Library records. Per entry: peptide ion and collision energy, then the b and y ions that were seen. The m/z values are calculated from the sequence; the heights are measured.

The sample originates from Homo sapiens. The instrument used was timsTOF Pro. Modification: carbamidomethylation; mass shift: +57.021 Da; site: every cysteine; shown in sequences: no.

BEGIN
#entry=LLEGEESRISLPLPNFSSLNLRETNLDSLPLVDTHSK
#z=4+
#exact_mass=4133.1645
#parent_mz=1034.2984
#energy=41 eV
448.745 <100%> (y8^2+) / 542.282 <65%> (b5) /
557.791 <60%> (b10^2+) / 662.859 <68%> (y12^2+) /
686.347 <43%> (y6) / 719.401 <65%> (b13^2+) /
824.949 <83%> (b15^2+) / 896.484 <33%> (y8) /
898.483 <60%> (b16^2+) / 914.458 <49%> (b8) /
1114.574 <62%> (b10) / 1170.114 <38%> (y21^2+) /
1227.658 <32%> (b11) / 1348.716 <40%> (b24^2+)
END

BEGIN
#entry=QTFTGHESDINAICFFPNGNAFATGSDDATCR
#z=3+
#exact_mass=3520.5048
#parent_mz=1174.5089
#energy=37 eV
651.292 <76%> (b12^2+) / 707.833 <69%> (b13^2+) /
787.849 <100%> (b14^2+) / 801.353 <26%> (b7) /
827.350 <26%> (y16^2+) / 861.383 <72%> (b15^2+) /
881.342 <75%> (y8) / 888.385 <52%> (b8) /
900.884 <79%> (y17^2+) / 934.917 <51%> (b16^2+) /
982.389 <95%> (y9) / 1040.465 <83%> (b18^2+) /
1054.433 <64%> (y19^2+) / 1161.516 <72%> (b21^2+) /
1200.495 <71%> (y11) / 1235.050 <92%> (b22^2+) /
1301.576 <33%> (b12) / 1414.660 <16%> (b13)
END

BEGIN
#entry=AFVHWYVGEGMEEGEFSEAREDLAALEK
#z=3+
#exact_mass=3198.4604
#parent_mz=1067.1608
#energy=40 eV
455.240 <100%> (b4) / 641.319 <35%> (b5) /
768.335 <74%> (b13^2+) / 804.383 <21%> (b6) /
903.451 <22%> (b7) / 1149.016 <47%> (y21^2+) /
1278.542 <86%> (b22^2+) / 1280.081 <58%> (y23^2+)
END

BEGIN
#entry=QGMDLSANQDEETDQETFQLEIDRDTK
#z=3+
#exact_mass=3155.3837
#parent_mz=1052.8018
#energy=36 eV
432.155 <35%> (b4) / 438.725 <93%> (y7^2+) /
545.239 <61%> (b5) / 632.271 <37%> (b6) /
634.315 <100%> (y5) / 703.308 <44%> (b7) /
876.442 <30%> (y7) / 984.463 <45%> (y16^2+) /
1048.985 <12%> (y17^2+) / 1263.067 <46%> (y21^2+) /
1306.583 <33%> (y22^2+)
END

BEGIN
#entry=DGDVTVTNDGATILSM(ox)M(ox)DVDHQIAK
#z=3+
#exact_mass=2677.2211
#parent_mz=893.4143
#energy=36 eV
288.083 <73%> (b3) / 387.151 <51%> (b4) /
459.293 <28%> (y4) / 488.199 <100%> (b5) /
587.267 <31%> (b6) / 596.352 <33%> (y5) /
653.792 <42%> (y11^2+) / 688.315 <23%> (b7) /
710.334 <47%> (y12^2+) / 711.378 <45%> (y6) /
810.447 <32%> (y7) / 817.400 <42%> (y14^2+) /
881.429 <28%> (y16^2+) / 917.385 <42%> (b9) /
925.474 <32%> (y8) / 938.943 <39%> (y17^2+) /
974.406 <51%> (b10) / 995.964 <33%> (y18^2+) /
1046.488 <55%> (y19^2+) / 1096.022 <54%> (y20^2+) /
1146.546 <78%> (y21^2+) / 1196.080 <38%> (y22^2+)
END

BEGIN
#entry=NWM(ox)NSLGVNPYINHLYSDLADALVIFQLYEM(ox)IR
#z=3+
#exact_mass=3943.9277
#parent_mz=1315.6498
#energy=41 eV
564.281 <56%> (y4) / 727.344 <78%> (y5) /
840.428 <91%> (y6) / 918.414 <27%> (b8) /
968.487 <100%> (y7) / 1115.555 <9%> (y8) /
1129.510 <40%> (b10) / 1415.697 <69%> (b25^2+)
END

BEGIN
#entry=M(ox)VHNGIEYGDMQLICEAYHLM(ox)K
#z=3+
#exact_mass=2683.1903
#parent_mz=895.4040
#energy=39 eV
384.170 <42%> (b3) / 407.232 <61%> (y3) /
534.236 <70%> (y8^2+) / 544.291 <41%> (y4) /
632.260 <63%> (b11^2+) / 647.320 <67%> (y10^2+) /
668.318 <93%> (b6) / 696.290 <93%> (b12^2+) /
707.354 <46%> (y5) / 752.832 <64%> (b13^2+) /
1067.465 <55%> (y8) / 1180.549 <36%> (y9) /
1219.551 <48%> (y20^2+) / 1293.633 <100%> (y10)
END

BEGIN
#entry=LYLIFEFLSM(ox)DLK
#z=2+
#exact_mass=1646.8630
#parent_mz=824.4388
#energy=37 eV
277.155 <100%> (b2) / 390.239 <65%> (b3) /
522.259 <27%> (y4) / 609.291 <60%> (y5) /
650.391 <38%> (b5) / 722.375 <60%> (y6) /
869.444 <23%> (y7) / 926.502 <23%> (b7) /
998.486 <50%> (y8) / 1145.555 <59%> (y9) /
1258.639 <34%> (y10) / 1371.723 <43%> (y11)
END

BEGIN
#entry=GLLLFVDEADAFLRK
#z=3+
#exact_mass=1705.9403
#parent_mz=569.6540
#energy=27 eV
410.737 <100%> (y7^2+) / 582.306 <77%> (y10^2+) /
655.841 <75%> (y11^2+) / 768.925 <7%> (y13^2+) /
949.510 <51%> (y8)
END

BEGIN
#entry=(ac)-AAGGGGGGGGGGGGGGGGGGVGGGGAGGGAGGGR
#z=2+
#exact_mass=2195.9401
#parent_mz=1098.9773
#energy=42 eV
289.162 <100%> (y3) / 659.322 <61%> (y9) /
983.393 <10%> (b16) / 1100.519 <93%> (y16) /
1328.605 <73%> (y20)
END

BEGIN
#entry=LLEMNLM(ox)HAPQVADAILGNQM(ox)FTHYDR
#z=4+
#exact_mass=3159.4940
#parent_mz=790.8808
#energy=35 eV
227.175 <45%> (b2) / 290.146 <31%> (y2) /
356.218 <100%> (b3) / 419.696 <51%> (y6^2+) /
453.209 <21%> (y3) / 487.258 <53%> (b4) /
499.744 <32%> (b8^2+) / 535.262 <63%> (b9^2+) /
557.243 <50%> (y8^2+) / 583.788 <71%> (b10^2+) /
590.268 <39%> (y4) / 601.301 <71%> (b5) /
614.264 <40%> (y9^2+) / 642.775 <48%> (y10^2+) /
647.818 <35%> (b11^2+) / 691.316 <42%> (y5) /
697.352 <49%> (b12^2+) / 699.317 <98%> (y11^2+) /
714.385 <31%> (b6) / 732.871 <35%> (b13^2+) /
755.859 <23%> (y12^2+) / 790.384 <73%> (b14^2+) /
791.378 <73%> (y13^2+) / 825.903 <39%> (b15^2+) /
838.384 <35%> (y6) / 848.891 <47%> (y14^2+) /
861.421 <54%> (b7) / 884.410 <62%> (y15^2+) /
933.944 <29%> (y16^2+) / 938.987 <30%> (b17^2+) /
985.420 <16%> (y7) / 997.973 <33%> (y17^2+) /
998.480 <36%> (b8) / 1046.500 <35%> (y18^2+) /
1069.517 <21%> (b9) / 1113.478 <26%> (y8) /
1166.570 <11%> (b10) / 1224.065 <38%> (y21^2+) /
1227.521 <11%> (y9) / 1284.543 <23%> (y10) /
1294.628 <24%> (b11) / 1397.627 <8%> (y11)
END